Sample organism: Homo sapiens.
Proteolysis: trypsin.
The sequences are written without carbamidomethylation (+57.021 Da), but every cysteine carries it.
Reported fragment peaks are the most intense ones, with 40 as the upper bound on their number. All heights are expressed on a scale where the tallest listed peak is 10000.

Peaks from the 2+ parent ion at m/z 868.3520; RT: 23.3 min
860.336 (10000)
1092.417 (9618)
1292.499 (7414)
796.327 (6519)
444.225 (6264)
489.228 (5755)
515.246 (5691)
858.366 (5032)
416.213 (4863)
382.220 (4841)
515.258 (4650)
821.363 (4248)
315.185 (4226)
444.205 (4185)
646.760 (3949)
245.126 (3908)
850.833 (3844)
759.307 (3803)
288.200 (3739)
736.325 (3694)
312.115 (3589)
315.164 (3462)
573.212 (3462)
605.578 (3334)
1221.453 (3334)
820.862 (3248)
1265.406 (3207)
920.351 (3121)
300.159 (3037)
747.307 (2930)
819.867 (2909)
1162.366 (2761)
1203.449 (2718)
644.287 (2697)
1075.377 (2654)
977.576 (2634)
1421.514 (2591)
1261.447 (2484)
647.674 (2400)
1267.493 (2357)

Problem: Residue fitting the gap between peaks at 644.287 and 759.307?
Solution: The match is aspartate (D): gap 115.020, residue mass 115.027.

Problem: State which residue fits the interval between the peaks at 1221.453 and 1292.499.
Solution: Gap 71.046: alanine (A), residue mass 71.037.

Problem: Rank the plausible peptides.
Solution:
1) GSVAEAEDCY[Phospho]NTALR: 99%

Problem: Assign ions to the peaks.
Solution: 1092.42 y8, 1292.50 y10, 796.33 y13++, 515.25 b6, 416.21 a5, 444.21 b5, 646.76 y10++, 759.31 b8, 288.20 y2, 315.16 b4, 1221.45 y9, 1162.37 b10, 1203.45 y9-H2O, 644.29 b7, 1075.38 y8-NH3, 1421.51 y11